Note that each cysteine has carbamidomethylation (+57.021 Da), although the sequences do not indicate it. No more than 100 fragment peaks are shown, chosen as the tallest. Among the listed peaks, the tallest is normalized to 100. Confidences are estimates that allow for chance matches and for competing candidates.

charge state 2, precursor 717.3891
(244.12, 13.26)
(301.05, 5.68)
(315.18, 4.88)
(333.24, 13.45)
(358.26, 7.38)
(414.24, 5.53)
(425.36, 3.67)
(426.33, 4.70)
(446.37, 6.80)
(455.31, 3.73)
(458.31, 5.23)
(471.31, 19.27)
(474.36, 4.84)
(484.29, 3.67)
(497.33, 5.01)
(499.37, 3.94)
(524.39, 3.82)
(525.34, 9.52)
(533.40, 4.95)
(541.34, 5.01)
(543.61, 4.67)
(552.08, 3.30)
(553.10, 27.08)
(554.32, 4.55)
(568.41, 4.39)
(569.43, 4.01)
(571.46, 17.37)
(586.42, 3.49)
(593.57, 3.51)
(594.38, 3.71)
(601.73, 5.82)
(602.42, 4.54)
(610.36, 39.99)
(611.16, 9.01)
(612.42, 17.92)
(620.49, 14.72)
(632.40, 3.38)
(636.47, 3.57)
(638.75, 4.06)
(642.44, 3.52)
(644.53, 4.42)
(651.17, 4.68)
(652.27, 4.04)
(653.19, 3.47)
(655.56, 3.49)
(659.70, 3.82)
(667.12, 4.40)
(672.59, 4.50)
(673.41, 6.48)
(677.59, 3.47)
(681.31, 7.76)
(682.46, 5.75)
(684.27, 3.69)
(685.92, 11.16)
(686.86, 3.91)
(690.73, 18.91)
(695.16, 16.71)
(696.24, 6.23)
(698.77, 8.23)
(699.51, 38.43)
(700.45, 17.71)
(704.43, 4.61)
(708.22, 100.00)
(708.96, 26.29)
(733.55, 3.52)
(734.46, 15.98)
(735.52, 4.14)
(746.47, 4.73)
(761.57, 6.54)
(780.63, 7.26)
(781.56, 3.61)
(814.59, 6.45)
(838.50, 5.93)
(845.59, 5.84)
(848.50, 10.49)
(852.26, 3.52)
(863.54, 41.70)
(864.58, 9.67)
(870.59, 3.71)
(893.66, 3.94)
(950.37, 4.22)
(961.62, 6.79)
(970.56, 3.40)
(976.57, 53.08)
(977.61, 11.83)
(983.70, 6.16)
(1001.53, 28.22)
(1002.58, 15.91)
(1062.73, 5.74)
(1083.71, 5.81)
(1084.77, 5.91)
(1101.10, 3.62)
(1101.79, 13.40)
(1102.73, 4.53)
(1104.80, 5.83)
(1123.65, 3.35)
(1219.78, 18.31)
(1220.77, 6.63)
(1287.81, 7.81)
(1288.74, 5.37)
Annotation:
333.24: y2
446.37: y3
458.31: b4
533.40: y4
553.10: y9++
571.46: b5
602.42: y5-H2O
610.36: y10++
620.49: y5
708.22: parent-H2O++
734.46: y6
735.52: y6 M+1
814.59: b7
845.59: y7-H2O
863.54: y7
864.58: y7 M+1
970.56: b9-H2O
976.57: y8
977.61: y8 M+1
1083.71: b10-H2O
1101.79: b10
1102.73: b10 M+1
1104.80: y9
1219.78: y10
1220.77: y10 M+1
1287.81: b11
1288.74: b11 M+1
Call: TLDKLENSSIWK (confidence 99%)
Mods: none | Monoisotopic mass: 1432.7562 Da | Precursor error: +5.2 ppm | Explained intensity: 46% | Bonds covered: 10 of 11 | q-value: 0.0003 | From protein: Iron(3+)-hydroxamate-binding protein YxeB (yxeB, P54941) | Residues: 264-275 | Organism: Bacillus subtilis | Order not fixed by the main ion series: T1-L2

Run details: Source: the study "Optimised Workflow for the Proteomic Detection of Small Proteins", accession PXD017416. The sample was obtained from Bacillus subtilis subsp. subtilis str. 168. Conditions of this sample: strain: 168 trp+; material: cells; extract: trypsin digest; method: LTQ Orbitrap Elite, CID. Enzyme: trypsin. Fragmentation was done with CID. The fragment scans are low resolution (about ±0.5 m/z).